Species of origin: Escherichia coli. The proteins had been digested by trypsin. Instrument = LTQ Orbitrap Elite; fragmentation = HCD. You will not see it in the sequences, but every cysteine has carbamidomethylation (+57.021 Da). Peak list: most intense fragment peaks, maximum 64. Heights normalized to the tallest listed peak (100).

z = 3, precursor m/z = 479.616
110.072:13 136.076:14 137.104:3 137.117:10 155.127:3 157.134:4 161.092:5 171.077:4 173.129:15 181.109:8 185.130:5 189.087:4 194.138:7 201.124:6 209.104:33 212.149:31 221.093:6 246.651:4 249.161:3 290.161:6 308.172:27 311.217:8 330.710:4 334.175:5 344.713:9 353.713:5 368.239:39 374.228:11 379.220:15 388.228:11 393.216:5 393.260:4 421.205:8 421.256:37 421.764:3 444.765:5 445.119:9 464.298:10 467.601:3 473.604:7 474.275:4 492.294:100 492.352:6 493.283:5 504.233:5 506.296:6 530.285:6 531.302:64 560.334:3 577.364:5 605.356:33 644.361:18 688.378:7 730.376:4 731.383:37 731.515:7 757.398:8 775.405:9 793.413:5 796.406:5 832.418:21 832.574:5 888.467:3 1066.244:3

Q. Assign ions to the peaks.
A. [(155.127, "y1 +K(+8)"), (212.149, "y2 +G"), (311.217, "y3 +V"), (368.239, "y4 +G"), (531.302, "y5 +Y"), (209.104, "b2 +HA"), (308.172, "b3 +V"), (421.256, "b4 +I"), (492.294, "b5 +A"), (246.651, "b5²⁺"), (353.713, "b7²⁺ +LT"), (137.117, "y1-H2O"), (194.138, "y2-H2O"), (290.161, "b3-H2O"), (344.713, "b7-H2O²⁺"), (388.228, "b8-H2O²⁺"), (444.765, "b9-H2O²⁺"), (181.109, "a2"), (393.260, "a4"), (464.298, "a5"), (157.134, "internal-IA-CO"), (161.092, "internal-TS-CO"), (171.077, "internal-TS-H2O"), (173.129, "internal-SI-CO"), (185.130, "internal-IA"), (189.087, "internal-TS"), (201.124, "internal-SI"), (221.093, "internal-YG"), (334.175, "internal-IYG"), (421.205, "internal-SIYG"), (110.072, "imm. H"), (136.076, "imm. Y")]

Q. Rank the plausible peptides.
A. HAVIALTSIYGVGK(+8)
P(correct): 99%